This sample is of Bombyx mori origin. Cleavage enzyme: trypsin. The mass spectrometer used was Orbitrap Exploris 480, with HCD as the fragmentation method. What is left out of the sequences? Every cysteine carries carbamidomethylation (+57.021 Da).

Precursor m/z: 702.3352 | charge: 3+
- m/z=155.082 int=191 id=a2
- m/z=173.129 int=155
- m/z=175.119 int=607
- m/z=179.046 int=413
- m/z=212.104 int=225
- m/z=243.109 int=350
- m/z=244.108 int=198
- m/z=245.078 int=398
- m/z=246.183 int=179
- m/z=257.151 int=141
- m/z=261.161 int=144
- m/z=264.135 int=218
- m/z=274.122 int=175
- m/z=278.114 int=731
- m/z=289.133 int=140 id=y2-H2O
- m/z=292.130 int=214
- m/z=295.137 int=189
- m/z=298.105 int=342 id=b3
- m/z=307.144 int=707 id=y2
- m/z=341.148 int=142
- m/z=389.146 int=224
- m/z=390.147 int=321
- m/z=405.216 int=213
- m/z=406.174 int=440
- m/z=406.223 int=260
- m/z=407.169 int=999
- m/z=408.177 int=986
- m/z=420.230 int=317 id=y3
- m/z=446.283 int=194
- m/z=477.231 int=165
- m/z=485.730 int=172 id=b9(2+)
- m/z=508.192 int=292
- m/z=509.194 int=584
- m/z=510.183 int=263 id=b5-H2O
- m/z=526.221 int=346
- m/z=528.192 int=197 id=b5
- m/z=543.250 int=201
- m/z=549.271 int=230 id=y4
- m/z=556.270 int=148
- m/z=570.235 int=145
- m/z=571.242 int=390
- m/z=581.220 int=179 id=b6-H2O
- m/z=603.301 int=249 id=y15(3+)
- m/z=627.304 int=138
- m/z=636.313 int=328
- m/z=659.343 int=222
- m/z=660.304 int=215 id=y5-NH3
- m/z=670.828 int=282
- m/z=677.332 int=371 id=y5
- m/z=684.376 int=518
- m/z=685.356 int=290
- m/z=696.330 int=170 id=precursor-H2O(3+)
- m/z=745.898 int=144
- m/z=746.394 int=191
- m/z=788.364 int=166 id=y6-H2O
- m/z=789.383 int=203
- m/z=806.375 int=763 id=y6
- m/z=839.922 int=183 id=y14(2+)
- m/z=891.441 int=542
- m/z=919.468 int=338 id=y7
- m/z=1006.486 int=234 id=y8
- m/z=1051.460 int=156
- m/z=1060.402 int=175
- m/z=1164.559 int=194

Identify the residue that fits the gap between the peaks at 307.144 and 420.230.
A difference of 113.086 is observed; it matches leucine or isoleucine (L/I), residue mass 113.084.

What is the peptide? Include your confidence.
(pyro)-QADETAKKDESLEQELCK
Confidence: probable, 90%